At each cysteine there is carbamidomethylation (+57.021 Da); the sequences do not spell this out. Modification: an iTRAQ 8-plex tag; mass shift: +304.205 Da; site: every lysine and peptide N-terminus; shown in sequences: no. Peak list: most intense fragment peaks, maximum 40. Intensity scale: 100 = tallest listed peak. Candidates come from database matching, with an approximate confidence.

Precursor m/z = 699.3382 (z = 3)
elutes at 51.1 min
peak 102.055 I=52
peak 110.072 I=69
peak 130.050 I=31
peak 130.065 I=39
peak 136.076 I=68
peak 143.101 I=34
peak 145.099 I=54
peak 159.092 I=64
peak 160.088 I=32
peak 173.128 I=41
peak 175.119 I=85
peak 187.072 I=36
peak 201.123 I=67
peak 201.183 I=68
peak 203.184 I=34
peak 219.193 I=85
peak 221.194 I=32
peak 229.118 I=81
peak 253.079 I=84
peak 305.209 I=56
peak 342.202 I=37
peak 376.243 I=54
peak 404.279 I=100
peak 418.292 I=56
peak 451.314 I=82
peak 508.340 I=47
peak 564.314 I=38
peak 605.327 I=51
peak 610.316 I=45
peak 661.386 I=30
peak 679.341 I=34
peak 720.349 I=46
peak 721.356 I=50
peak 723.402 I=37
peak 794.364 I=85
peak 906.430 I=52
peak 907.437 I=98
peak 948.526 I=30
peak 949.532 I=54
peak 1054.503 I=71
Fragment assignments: 102.055 -> immonium E, 175.119 -> y1, 376.243 -> b1, 564.314 -> y4, 610.316 -> b3, 679.341 -> y5, 723.402 -> b4, 794.364 -> y6
Top hit: AM(+15.99)SIMN(+0.98)SFVN(+0.98)DIFER
Match confidence: 75%
Competing matches: AM(+15.99)SIMNSFVN(+0.98)DIFER via the M+1 peak, 15%

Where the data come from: The sample comes from Penaeus vannamei. Sample details: material: hepatopancreas; treatment: white spot syndrome virus infection; time: 12 h post infection. The proteins had been digested by trypsin. The mass spectrometer was Q Exactive HF.